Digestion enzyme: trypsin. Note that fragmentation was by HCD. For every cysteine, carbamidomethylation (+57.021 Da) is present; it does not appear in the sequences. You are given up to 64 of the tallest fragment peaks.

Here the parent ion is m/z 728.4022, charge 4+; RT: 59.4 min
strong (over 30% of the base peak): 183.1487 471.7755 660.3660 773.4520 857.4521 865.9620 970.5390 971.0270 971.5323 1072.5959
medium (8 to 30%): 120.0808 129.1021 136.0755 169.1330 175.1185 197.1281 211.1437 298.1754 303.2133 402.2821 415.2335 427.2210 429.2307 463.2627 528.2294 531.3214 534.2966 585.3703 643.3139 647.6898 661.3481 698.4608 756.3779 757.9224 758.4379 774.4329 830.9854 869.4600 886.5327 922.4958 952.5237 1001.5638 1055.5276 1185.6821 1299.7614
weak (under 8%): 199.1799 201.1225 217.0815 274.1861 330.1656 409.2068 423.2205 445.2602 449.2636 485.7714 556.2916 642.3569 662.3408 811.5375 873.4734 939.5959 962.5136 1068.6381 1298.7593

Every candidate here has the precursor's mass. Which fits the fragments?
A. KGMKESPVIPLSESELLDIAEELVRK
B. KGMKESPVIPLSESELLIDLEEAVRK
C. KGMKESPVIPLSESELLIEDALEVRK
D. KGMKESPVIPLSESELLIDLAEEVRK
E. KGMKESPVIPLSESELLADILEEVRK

The peptide is KGMKESPVIPLSESELLADILEEVRK (E). Matched b and y ion counts: 17 for A, 16 for B, 17 for C, 18 for D and 21 for E.

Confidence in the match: very high
Ion assignments: 129.1021 -> y1-H2O, 169.1330 -> PV-CO internal, 183.1487 -> IP-CO internal, 197.1281 -> PV internal, 201.1225 -> LS internal, 211.1437 -> IP internal, 217.0815 -> ES internal, 298.1754 -> PLS internal, 303.2133 -> y2, 330.1656 -> LSE internal, 402.2821 -> y3, 427.2210 -> PLSE internal, 429.2307 -> b8 2+, 445.2602 -> b4, 485.7714 -> b9 2+, 531.3214 -> y4, 534.2966 -> b10 2+, 556.2916 -> b5-H2O, 642.3569 -> y5-H2O, 643.3139 -> b6-H2O, 647.6898 -> y17 3+, 660.3660 -> y5, 757.9224 -> y13 2+, 773.4520 -> y6, 857.4521 -> b8, 865.9620 -> y15 2+, 886.5327 -> y7, 922.4958 -> y16 2+, 952.5237 -> b9-H2O, 962.5136 -> y17-NH3 2+, 970.5390 -> b9, 971.0270 -> y17 2+, 971.5323 -> y17 2+ M+1, 1001.5638 -> y8, 1072.5959 -> y9, 1185.6821 -> y10, 1298.7593 -> y11, 1299.7614 -> y11 M+1